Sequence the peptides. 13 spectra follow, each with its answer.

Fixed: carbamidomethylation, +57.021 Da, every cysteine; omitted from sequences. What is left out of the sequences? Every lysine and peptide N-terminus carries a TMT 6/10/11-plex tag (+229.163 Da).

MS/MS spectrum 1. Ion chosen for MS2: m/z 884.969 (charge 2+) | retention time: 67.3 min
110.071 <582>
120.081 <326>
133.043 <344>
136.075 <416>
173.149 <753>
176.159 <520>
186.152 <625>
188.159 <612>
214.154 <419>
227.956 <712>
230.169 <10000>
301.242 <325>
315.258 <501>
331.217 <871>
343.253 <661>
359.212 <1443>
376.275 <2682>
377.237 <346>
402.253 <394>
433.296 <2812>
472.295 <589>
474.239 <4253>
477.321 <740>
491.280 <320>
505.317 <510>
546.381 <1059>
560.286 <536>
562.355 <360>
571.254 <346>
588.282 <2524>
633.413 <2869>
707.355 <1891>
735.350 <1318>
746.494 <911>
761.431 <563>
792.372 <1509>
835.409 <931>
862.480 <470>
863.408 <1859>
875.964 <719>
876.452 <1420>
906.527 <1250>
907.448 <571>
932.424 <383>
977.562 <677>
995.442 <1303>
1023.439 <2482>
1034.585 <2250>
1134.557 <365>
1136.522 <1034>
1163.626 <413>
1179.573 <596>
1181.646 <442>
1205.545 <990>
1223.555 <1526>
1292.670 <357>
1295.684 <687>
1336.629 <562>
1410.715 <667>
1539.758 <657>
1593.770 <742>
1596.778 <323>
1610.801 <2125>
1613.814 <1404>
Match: EDNFGACISLGK
Certainty: confident
Monoisotopic mass: 1767.9231 Da; Bonds covered: 11 of 11; Neutral mass: 1767.923 Da
Peak labels:
230.169	whole tag
474.239	b(2)
633.413	y(4)
433.296	y(2)
376.275	y(1)
588.282	b(3)
1023.439	b(7)
1034.585	y(8)
707.355	a(4)
863.408	b(6)
1223.555	b(9)
792.372	b(5)
359.212	b(1)
876.452	parent-NH3(2+)
735.350	b(4)
995.442	a(7)
906.527	y(6)
546.381	y(3)
1136.522	b(8)
1205.545	b(9)-H2O
835.409	a(6)
746.494	y(5)
331.217	a(1)
875.964	parent-H2O(2+)
1295.684	y(10)
977.562	y(7)
1410.715	y(11)
1336.629	b(10)
560.286	a(3)
1181.646	y(9)
571.254	b(3)-NH3
133.043	immonium C(cam)
120.081	immonium F

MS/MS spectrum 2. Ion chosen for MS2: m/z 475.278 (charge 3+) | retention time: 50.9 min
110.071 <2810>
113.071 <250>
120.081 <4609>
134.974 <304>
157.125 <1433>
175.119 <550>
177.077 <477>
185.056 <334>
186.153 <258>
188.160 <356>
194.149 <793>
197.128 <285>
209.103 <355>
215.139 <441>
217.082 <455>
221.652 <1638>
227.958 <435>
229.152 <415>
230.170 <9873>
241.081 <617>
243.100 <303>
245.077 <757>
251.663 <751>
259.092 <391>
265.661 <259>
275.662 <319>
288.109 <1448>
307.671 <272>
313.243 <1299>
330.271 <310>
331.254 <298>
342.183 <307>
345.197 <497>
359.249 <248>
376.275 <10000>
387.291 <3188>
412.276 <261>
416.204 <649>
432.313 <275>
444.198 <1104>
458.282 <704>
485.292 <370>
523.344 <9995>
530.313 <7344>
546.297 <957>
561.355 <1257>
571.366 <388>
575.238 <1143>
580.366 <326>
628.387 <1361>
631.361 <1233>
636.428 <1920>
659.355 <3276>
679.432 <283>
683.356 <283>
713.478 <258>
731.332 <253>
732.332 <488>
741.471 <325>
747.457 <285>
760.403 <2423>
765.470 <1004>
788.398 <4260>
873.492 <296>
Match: DLIGIHAATQR
Certainty: probable
Monoisotopic mass: 1422.8146 Da; Bonds covered: 7 of 10; Neutral mass: 1422.812 Da
Peak labels:
230.170	whole tag
110.071	immonium H
628.387	b(4)
546.297	y(5)
458.282	b(2)
175.119	y(1)
345.197	b(1)
571.366	b(3)
741.471	b(5)
342.183	y(6)(2+)
683.356	y(6)
713.478	a(5)

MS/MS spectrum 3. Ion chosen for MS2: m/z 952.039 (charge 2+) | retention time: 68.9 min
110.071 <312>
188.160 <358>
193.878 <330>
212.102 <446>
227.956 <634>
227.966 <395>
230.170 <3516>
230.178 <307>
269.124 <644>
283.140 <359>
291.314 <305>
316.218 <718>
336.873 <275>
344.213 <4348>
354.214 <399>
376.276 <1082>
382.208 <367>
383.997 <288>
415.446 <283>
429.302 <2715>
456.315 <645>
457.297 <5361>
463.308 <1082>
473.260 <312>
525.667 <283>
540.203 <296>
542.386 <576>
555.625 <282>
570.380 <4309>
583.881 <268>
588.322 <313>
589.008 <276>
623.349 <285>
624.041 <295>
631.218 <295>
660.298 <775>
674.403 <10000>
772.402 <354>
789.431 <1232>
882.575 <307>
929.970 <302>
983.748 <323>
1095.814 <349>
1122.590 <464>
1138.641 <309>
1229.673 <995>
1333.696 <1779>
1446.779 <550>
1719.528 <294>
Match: NILPNGLYDPNSK
Certainty: confident
Monoisotopic mass: 1902.0617 Da; Bonds covered: 8 of 12; Protein match: Importin-9 (Ipo9, Q9VGP4); Location: 106-118; Species: Drosophila melanogaster; Neutral mass: 1902.063 Da
Peak labels:
674.403	y(4)
457.297	b(2)
344.213	b(1)
570.380	b(3)
230.170	whole tag
429.302	a(2)
1333.696	y(10)
789.431	y(5)
463.308	y(2)
376.276	y(1)
1229.673	b(9)
660.298	int. PNGLYD
316.218	a(1)
269.124	int. PNG
542.386	a(3)
1446.779	y(11)
1122.590	y(8)
212.102	int. PN
382.208	int. LPNG
772.402	y(5)-NH3

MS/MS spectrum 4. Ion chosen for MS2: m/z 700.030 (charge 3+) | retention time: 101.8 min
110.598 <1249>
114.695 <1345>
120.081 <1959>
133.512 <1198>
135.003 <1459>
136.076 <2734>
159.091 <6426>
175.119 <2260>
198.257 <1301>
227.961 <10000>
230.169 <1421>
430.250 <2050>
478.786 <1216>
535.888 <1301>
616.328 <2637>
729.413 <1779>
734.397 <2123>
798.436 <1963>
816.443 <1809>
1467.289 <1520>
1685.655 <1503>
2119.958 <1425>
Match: EAWLSWAAGYPYIWR
Certainty: probable
Monoisotopic mass: 2097.0675 Da; Bonds covered: 6 of 14; Protein match: GH17623p (CG3364, Q7K332); Location: 204-218; Species: Drosophila melanogaster; Neutral mass: 2097.068 Da
Peak labels:
159.091	immonium W
136.076	immonium Y
616.328	b(3)
175.119	y(1)
734.397	y(5)
430.250	b(2)
798.436	b(5)-H2O
816.443	b(5)
729.413	b(4)
230.169	whole tag

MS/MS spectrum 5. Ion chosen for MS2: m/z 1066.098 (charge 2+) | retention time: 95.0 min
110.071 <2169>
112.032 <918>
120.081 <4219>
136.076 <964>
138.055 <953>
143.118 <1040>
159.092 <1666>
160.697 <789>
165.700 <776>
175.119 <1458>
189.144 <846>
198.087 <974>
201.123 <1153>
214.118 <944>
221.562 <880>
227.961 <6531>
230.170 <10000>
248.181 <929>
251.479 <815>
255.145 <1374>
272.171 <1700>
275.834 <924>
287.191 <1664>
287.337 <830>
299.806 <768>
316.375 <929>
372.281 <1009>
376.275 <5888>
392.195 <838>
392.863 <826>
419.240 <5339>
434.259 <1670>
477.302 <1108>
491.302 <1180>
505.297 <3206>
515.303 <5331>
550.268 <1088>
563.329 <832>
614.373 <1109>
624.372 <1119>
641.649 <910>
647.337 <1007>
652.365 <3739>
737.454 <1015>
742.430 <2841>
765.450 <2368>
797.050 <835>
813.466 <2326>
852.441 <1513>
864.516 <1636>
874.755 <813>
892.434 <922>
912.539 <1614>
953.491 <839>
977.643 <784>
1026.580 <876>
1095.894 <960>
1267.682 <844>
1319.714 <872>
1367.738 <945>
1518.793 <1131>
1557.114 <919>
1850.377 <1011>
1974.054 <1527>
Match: GFAFIVFTNTEAIDK
Certainty: confident
Monoisotopic mass: 2130.1767 Da; Bonds covered: 8 of 14; Protein match: RNA-binding protein squid (sqd, Q08473); Location: 98-112; Species: Drosophila melanogaster; Neutral mass: 2130.181 Da
Peak labels:
230.170	whole tag
376.275	y(1)
120.081	immonium F
652.365	b(4)
505.297	b(3)
765.450	b(5)
434.259	b(2)
287.191	b(1)
864.516	b(6)
491.302	y(2)
624.372	a(4)
477.302	a(3)
737.454	a(5)
1267.682	y(9)

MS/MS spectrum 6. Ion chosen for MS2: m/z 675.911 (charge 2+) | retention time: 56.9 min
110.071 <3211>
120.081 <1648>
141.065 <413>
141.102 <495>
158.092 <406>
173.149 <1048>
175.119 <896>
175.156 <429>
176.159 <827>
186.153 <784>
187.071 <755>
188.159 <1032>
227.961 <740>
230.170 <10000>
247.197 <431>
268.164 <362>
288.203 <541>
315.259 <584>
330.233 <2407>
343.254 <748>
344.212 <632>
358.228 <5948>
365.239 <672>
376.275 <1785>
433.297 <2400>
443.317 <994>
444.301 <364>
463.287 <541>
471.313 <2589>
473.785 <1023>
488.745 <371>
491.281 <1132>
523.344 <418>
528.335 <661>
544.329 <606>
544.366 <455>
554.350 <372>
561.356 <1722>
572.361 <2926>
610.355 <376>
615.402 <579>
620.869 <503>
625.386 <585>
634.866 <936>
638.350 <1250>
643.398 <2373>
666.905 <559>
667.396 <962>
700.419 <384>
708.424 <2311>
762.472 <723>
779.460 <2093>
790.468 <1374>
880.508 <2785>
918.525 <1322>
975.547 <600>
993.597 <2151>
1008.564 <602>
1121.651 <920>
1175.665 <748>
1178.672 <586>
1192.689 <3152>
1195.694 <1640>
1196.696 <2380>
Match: QLTAFQGK
Certainty: confident
Monoisotopic mass: 1349.8073 Da; Bonds covered: 7 of 7; Neutral mass: 1349.807 Da
Peak labels:
230.170	whole tag
358.228	b(1)
572.361	b(3)
880.508	y(6)
471.313	b(2)
330.233	a(1)
433.297	y(2)
643.398	b(4)
708.424	y(4)
993.597	y(7)
779.460	y(5)
376.275	y(1)
561.356	y(3)
120.081	immonium F
790.468	b(5)
918.525	b(6)
443.317	a(2)
667.396	parent-NH3(2+)
762.472	a(5)
544.329	y(3)-NH3
975.547	b(7)
625.386	b(4)-H2O
615.402	a(4)
666.905	parent-H2O(2+)
544.366	a(3)
554.350	b(3)-H2O

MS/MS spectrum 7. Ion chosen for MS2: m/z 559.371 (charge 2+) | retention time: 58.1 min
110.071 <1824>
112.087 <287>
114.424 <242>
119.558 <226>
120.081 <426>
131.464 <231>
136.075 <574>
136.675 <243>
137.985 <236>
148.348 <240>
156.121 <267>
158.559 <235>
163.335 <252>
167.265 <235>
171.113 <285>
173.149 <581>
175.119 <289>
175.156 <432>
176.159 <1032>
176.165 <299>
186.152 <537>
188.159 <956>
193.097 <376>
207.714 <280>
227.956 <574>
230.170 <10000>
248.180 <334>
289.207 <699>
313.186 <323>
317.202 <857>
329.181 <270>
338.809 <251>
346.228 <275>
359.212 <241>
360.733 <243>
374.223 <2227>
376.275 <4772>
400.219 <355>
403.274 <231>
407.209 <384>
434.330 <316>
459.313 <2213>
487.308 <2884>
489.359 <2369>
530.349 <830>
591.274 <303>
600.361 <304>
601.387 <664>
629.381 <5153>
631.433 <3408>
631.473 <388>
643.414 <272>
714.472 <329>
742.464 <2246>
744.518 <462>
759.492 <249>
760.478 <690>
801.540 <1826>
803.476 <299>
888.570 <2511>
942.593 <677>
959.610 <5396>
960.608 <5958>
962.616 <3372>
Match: SGLAALK
Certainty: probable
Monoisotopic mass: 1116.7272 Da; Bonds covered: 5 of 6; Neutral mass: 1116.727 Da
Peak labels:
230.170	whole tag
629.381	b(5)
376.275	y(1)
631.433	y(4)
487.308	b(3)
489.359	y(2)
742.464	b(6)
374.223	b(2)
459.313	a(3)
801.540	y(6)
317.202	b(1)
289.207	a(1)
601.387	a(5)
744.518	y(5)
714.472	a(6)
313.186	int. GLAA
346.228	a(2)

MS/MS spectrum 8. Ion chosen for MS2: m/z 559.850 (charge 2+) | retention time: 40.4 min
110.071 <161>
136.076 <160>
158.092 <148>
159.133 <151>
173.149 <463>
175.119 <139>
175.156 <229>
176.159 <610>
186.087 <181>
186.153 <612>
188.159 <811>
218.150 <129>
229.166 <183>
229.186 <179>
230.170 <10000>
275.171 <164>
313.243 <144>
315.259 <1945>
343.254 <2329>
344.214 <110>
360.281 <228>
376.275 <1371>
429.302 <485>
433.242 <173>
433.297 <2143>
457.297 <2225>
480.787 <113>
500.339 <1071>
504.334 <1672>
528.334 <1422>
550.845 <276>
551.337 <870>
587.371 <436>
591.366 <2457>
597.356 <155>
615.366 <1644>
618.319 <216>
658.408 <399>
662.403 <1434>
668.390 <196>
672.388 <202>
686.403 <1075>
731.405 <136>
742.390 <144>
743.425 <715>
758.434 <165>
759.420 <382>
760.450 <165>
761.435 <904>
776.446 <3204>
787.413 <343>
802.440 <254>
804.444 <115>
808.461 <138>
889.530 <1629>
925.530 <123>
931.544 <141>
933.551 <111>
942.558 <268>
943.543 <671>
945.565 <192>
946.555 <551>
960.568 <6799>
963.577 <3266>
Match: LNASAGK
Certainty: confident
Monoisotopic mass: 1117.6861 Da; Bonds covered: 6 of 6; Neutral mass: 1117.685 Da
Peak labels:
230.170	whole tag
776.446	y(6)
591.366	y(4)
343.254	b(1)
457.297	b(2)
433.297	y(2)
315.259	a(1)
504.334	y(3)
615.366	b(4)
662.403	y(5)
528.334	b(3)
376.275	y(1)
686.403	b(5)
500.339	a(3)
551.337	parent-NH3(2+)
743.425	b(6)
429.302	a(2)
587.371	a(4)
658.408	a(5)
759.420	y(6)-NH3
550.845	parent-H2O(2+)
668.390	b(5)-H2O
186.087	int. NA
758.434	y(6)-H2O
597.356	b(4)-H2O
158.092	int. NA-CO

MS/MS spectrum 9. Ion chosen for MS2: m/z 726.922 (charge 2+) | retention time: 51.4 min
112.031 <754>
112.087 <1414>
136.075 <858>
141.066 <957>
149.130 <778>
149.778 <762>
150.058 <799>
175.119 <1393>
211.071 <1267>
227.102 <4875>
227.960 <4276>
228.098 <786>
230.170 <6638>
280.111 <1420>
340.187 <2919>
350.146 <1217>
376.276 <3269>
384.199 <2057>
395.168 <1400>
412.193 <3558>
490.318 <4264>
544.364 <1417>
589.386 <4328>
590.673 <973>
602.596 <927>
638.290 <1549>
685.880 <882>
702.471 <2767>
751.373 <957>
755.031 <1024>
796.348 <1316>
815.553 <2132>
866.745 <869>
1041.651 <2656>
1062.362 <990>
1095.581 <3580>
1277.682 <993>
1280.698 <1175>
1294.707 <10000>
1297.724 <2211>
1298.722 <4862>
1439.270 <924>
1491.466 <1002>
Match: M(+15.99)NM(+15.99)ILVNK
Certainty: confident
Monoisotopic mass: 1451.8246 Da; Bonds covered: 5 of 7; Protein match: Large subunit GTPase 1 homolog (Ns3, Q9W590); Location: 207-214; Species: Drosophila melanogaster; Neutral mass: 1451.829 Da
Peak labels:
230.170	whole tag
589.386	y(3)
490.318	y(2)
376.276	y(1)
702.471	y(4)
815.553	y(5)
638.290	b(3)
751.373	b(4)

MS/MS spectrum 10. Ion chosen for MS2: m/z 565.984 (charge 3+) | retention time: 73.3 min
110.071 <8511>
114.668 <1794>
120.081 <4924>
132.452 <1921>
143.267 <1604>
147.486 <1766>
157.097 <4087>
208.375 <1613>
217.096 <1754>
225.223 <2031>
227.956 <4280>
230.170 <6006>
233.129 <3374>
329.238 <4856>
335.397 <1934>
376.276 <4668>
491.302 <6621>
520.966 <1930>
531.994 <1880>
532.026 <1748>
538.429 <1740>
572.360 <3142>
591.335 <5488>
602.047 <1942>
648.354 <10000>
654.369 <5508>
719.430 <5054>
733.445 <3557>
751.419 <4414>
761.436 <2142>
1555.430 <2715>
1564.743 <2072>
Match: VFDGIPSPYDK
Certainty: confident
Monoisotopic mass: 1694.9285 Da; Bonds covered: 8 of 10; Protein match: Large ribosomal subunit protein uL13 (RpL13A, Q9VNE9); Location: 106-116; Species: Drosophila melanogaster; Neutral mass: 1694.930 Da
Peak labels:
648.354	b(4)
491.302	y(2)
230.170	whole tag
654.369	y(3)
591.335	b(3)
120.081	immonium F
329.238	b(1)
376.276	y(1)
751.419	y(4)
733.445	a(5)
761.436	b(5)

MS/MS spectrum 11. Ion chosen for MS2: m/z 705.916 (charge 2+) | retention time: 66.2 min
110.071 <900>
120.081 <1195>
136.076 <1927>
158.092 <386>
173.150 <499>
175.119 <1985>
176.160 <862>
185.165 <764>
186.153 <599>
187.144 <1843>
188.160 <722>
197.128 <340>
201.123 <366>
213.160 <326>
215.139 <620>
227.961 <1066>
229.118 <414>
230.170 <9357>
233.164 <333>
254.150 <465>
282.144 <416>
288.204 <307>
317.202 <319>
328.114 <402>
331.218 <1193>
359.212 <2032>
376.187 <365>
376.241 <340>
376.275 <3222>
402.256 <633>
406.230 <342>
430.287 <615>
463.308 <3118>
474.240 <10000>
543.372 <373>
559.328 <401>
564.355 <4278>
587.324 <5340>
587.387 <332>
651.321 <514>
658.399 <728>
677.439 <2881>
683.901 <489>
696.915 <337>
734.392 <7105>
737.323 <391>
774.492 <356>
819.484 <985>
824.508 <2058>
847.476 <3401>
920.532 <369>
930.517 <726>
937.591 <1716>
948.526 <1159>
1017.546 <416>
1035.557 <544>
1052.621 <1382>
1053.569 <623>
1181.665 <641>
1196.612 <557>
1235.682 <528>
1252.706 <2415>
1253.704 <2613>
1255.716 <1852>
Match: EDLFITSK
Certainty: confident
Monoisotopic mass: 1409.8172 Da; Bonds covered: 7 of 7; Protein match: Aldo-keto reductase 1B (Ar1, M9PF61); Location: 106-113; Species: Drosophila melanogaster; Neutral mass: 1409.817 Da
Peak labels:
474.240	b(2)
230.170	whole tag
734.392	b(4)
587.324	b(3)
564.355	y(3)
847.476	b(5)
376.275	y(1)
463.308	y(2)
677.439	y(4)
824.508	y(5)
359.212	b(1)
187.144	int. IT-CO
937.591	y(6)
1052.621	y(7)
120.081	immonium F
331.218	a(1)
948.526	b(6)
819.484	a(5)
930.517	b(6)-H2O
215.139	int. IT
1035.557	b(7)
1017.546	b(7)-H2O
229.118	int. DL
559.328	a(3)
920.532	a(6)
201.123	int. DL-CO
376.187	int. DLF
197.128	int. IT-H2O
696.915	parent-H2O(2+)

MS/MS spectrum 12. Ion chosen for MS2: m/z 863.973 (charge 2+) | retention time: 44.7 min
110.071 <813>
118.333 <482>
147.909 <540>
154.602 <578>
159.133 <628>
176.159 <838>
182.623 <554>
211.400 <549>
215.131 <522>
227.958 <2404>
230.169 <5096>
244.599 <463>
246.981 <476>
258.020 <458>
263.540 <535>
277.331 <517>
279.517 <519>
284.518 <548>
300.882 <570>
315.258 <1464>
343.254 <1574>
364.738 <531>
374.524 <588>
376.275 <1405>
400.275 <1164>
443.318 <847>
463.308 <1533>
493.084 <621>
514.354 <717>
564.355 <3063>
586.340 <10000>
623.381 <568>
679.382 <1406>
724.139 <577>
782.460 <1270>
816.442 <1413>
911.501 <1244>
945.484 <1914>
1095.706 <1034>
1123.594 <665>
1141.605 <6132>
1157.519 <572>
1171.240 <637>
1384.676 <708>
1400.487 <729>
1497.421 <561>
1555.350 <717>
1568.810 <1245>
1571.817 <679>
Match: IGADPVEHDTSK
Certainty: confident
Monoisotopic mass: 1725.9303 Da; Bonds covered: 9 of 11; Protein match: Papilin (Ppn, Q868Z9); Location: 2059-2070; Species: Drosophila melanogaster; Neutral mass: 1725.931 Da
Peak labels:
586.340	b(4)
1141.605	y(8)
230.169	whole tag
564.355	y(3)
945.484	y(6)
343.254	b(1)
463.308	y(2)
315.258	a(1)
816.442	y(5)
679.382	y(4)
376.275	y(1)
782.460	b(6)
911.501	b(7)
400.275	b(2)
443.318	a(3)
110.071	immonium H
1123.594	y(8)-H2O

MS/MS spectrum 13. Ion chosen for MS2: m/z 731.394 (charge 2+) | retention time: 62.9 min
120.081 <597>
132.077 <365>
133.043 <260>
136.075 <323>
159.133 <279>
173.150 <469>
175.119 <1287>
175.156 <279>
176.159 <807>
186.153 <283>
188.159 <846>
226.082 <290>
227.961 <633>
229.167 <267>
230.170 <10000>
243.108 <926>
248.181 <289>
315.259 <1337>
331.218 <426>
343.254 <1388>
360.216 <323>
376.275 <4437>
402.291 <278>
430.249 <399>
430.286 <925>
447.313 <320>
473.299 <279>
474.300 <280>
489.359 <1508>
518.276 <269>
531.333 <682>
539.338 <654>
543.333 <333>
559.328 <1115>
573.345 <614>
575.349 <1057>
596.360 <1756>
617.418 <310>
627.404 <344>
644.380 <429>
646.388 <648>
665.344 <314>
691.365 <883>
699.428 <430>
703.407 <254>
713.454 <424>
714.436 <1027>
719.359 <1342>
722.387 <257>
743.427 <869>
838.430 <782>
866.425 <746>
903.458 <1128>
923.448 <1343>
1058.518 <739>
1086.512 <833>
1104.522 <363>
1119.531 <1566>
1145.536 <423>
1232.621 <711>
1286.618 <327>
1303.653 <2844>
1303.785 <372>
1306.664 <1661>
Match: LSECFGYK
Certainty: confident
Monoisotopic mass: 1460.7739 Da; Bonds covered: 7 of 7; Protein match: 60S ribosome subunit biogenesis protein NIP7 homolog (anon-WO0118547.410, Q9VC28); Location: 54-61; Species: Drosophila melanogaster; Neutral mass: 1460.773 Da
Peak labels:
230.170	whole tag
376.275	y(1)
596.360	y(3)
1119.531	y(7)
343.254	b(1)
923.448	b(6)
719.359	b(4)
315.259	a(1)
903.458	y(5)
559.328	b(3)
430.286	b(2)
691.365	a(4)
743.427	y(4)
1086.512	b(7)
838.430	a(5)
866.425	b(5)
1058.518	a(7)
531.333	a(3)
539.338	y(2)
120.081	immonium F
136.075	immonium Y
402.291	a(2)
133.043	immonium C(cam)
722.387	parent-H2O(2+)

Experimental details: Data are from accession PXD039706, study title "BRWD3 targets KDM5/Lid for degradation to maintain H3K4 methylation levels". Sample organism: Drosophila melanogaster. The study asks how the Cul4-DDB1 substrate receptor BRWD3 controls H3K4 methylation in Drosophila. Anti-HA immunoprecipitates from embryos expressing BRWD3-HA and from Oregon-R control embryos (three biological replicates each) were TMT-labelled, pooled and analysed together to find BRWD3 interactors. The protease here was trypsin. The measurements used Orbitrap Fusion as the mass spectrometer and HCD for fragmentation.